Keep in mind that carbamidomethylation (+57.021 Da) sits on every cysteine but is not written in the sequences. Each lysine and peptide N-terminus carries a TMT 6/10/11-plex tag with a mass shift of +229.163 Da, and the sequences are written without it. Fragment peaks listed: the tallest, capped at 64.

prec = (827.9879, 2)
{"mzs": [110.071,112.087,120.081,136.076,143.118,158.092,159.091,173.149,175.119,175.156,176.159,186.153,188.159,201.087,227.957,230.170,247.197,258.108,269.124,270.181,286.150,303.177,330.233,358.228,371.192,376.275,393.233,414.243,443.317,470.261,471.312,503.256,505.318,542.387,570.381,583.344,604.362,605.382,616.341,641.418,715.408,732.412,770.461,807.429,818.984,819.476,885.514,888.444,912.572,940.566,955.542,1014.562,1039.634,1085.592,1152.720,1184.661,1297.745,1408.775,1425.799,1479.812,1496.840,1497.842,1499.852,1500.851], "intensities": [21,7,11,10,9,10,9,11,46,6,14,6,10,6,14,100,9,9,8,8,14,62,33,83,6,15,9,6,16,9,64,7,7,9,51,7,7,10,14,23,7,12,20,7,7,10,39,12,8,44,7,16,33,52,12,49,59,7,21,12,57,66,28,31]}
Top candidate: QLVAEGLVLAEQR [99%]
Mods: only the fixed ones | Formula: C70[13C]4H128N19[15N]O22 | Mass error: -0.2 ppm | Intensity explained: 66% | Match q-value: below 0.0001 | Protein: Staphylococcal nuclease domain-containing protein 1 (Tudor-SN, Q9W0S7) | Residues whose order the peaks leave open: G6-L7, A10-E11
Peak annotations: imm R-NH3 = 112.087, y1-NH3 = 158.092, y1 = 175.119, AE internal = 201.087, intact tag = 230.170, EQ internal = 258.108, GLV internal = 270.181, y2-NH3 = 286.150, y2 = 303.177, a1 = 330.233, b1 = 358.228, AEGL internal = 371.192, a2 = 443.317, b2 = 471.312, y4 = 503.256, a3 = 542.387, b3 = 570.381, y5 = 616.341, b4 = 641.418, y6 = 715.408, b5 = 770.461, prec-H2O++ = 818.984, prec-NH3++ = 819.476, y8 = 885.514, a7 = 912.572, b7 = 940.566, y9 = 1014.562, b8 = 1039.634, y10 = 1085.592, b9 = 1152.720, y11 = 1184.661, y12 = 1297.745

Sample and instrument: Sample source (organism): Drosophila melanogaster. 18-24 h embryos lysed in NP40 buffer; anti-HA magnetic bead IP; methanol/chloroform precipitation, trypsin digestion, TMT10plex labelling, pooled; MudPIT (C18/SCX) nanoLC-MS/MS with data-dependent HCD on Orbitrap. Experimental condition: material: embryos; time: 18-24 h after egg laying; extract: anti-HA immunoprecipitation; mixed conditions: BRWD3-HA IP and Oregon-R control IP, 3 replicates each. The proteins had been digested by trypsin. Mass spectrometer: Orbitrap Fusion. Fragmentation method: HCD.